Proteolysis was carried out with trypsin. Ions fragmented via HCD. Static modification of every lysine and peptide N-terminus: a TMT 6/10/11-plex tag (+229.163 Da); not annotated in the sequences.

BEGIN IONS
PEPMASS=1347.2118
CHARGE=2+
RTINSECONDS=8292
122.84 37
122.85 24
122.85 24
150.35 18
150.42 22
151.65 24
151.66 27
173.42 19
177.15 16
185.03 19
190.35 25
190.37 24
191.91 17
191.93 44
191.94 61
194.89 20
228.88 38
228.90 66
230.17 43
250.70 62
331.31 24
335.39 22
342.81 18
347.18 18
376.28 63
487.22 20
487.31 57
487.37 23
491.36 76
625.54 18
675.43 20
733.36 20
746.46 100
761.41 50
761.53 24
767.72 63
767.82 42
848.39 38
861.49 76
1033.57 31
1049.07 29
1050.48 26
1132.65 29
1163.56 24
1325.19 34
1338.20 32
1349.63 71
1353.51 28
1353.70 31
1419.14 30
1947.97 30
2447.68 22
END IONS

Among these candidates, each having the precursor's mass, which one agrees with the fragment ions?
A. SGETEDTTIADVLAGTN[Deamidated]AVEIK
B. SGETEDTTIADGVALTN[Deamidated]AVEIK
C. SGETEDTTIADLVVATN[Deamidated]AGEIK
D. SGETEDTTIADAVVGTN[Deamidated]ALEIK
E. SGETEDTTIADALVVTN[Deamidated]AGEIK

Result: C, SGETEDTTIADLVVATN[Deamidated]AGEIK. Looking at matched b and y ions, we get 7 for A, 6 for B, 12 for C, 6 for D and 10 for E.

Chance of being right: 0.99
Peak assignments: 376.28 is y1 | 675.43 is y4 | 746.46 is y5 | 861.49 is y6 | 1033.57 is y8 | 1132.65 is y9 | 733.36 is b5 | 848.39 is b6 | 1050.48 is b8 | 1163.56 is b9 | 1349.63 is b11 | 1947.97 is b17 | 1338.20 is parent-H2O++ | 230.17 is intact tag